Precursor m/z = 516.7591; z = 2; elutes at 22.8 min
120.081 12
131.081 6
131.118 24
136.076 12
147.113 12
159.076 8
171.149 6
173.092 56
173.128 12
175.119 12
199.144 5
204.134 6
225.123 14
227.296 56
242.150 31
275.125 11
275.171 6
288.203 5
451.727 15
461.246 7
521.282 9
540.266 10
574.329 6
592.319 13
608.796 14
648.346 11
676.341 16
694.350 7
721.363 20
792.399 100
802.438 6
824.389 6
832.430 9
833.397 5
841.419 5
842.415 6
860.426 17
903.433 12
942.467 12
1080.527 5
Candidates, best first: {"YRDQIPSPG": 0.50}
Neutral mass: 1031.504 Da
Peak assignments: 136.076 [immonium Y]; 173.092 [y2]; 648.346 [a5]; 676.341 [b5]; 832.430 [a7]; 842.415 [b7-H2O]; 860.426 [b7]

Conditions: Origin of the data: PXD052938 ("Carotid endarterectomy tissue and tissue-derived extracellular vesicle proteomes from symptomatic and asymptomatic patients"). The sample was taken from Homo sapiens. The protease used was trypsin. Fragmentation: HCD; instrument: Orbitrap Exploris 480.